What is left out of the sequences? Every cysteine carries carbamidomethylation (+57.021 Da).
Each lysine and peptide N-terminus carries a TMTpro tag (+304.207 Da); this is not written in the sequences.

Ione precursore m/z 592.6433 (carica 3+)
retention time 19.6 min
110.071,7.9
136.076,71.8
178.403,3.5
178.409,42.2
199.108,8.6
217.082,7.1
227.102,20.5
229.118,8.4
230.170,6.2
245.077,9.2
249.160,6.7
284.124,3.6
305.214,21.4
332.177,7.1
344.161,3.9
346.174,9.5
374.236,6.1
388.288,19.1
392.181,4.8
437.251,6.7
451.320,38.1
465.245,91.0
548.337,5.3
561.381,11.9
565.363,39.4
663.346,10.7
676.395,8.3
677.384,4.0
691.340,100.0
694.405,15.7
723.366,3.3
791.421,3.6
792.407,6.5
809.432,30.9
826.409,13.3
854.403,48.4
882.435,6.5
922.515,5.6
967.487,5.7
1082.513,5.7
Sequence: CPEYLDENK
Estimated confidence: 99%
PTMs: only the fixed ones
Chemical formula: C65[13C]14H124N14[15N]4O25S
Monoisotopic mass: 1774.9057 Da
Precursor mass error: +1.3 ppm
Cleavages seen: 7 of 8
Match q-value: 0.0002
Taxon: Homo sapiens
Measured neutral mass: 1774.908 Da
Residues whose order the peaks leave open: P2-E3
Assigned peaks:
| m/z | ion |
|---|---|
| 136.076 | immonium Y |
| 199.108 | internal-PE-CO |
| 217.082 | internal-DE-CO |
| 227.102 | internal-PE |
| 229.118 | internal-LD |
| 245.077 | internal-DE |
| 305.214 | cleaved tag |
| 392.181 | internal-YLD |
| 437.251 | a1 |
| 451.320 | y1 |
| 465.245 | b1 |
| 548.337 | y2-NH3 |
| 565.363 | y2 |
| 663.346 | a3 |
| 676.395 | y3-H2O |
| 677.384 | y3-NH3 |
| 691.340 | b3 |
| 694.405 | y3 |
| 791.421 | y4-H2O |
| 792.407 | y4-NH3 |
| 809.432 | y4 |
| 826.409 | a4 |
| 854.403 | b4 |
| 922.515 | y5 |
| 967.487 | b5 |
| 1082.513 | b6 |

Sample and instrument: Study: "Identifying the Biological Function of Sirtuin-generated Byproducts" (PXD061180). Sample source (organism): Homo sapiens. The sample: strain: HCT116; material: cell lysate; extract: soluble fraction after 48-58 °C heat gradient; multiplexed treatments: water control, O-acetyl-ADP-ribose, ADP-ribose, nicotinamide, NAD, AMP (1 mM each). Cleavage enzyme: trypsin. Note that the data were acquired on Orbitrap Fusion Lumos with HCD fragmentation.